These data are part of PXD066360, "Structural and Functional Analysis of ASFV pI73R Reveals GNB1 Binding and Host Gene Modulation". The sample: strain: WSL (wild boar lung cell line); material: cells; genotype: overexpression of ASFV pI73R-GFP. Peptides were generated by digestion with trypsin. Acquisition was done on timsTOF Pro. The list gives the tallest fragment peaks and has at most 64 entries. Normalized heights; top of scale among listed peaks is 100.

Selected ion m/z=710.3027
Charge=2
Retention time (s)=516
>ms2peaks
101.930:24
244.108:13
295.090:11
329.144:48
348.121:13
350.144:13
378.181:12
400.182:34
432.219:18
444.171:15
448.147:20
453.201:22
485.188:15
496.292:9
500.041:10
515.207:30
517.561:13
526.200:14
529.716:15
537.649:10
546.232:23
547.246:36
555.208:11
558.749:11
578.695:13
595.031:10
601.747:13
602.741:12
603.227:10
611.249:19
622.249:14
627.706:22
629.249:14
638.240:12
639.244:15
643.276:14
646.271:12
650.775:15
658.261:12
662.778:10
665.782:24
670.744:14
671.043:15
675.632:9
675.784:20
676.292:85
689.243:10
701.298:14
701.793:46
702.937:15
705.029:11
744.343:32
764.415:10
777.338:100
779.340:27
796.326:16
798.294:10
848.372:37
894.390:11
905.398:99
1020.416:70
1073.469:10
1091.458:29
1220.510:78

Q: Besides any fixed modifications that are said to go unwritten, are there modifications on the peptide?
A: None.

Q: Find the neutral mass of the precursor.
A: Subtract 1.00728 from the m/z and multiply the result by 2: 1418.591 Da.

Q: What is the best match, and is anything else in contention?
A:
- AQEADGATEDQER (prob. 0.99)

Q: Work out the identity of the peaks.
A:
329.144  b3
400.182  b4
432.219  y3
444.171  int QEAD
453.201  y8^2
515.207  b5
546.232  y10^2
547.246  y4
555.208  b6-NH3
601.747  y11-H2O^2
643.276  b7
665.782  y12-H2O^2
676.292  y5
701.298  p-H2O^2
701.793  p-NH3^2
777.338  y6
848.372  y7
905.398  y8
1020.416  y9
1091.458  y10
1220.510  y11

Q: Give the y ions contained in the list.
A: y3, y4, y5, y6, y7, y8, y9, y10 and y11.

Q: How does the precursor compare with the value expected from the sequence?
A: Error -0.1 ppm vs. calculated m/z 710.3028.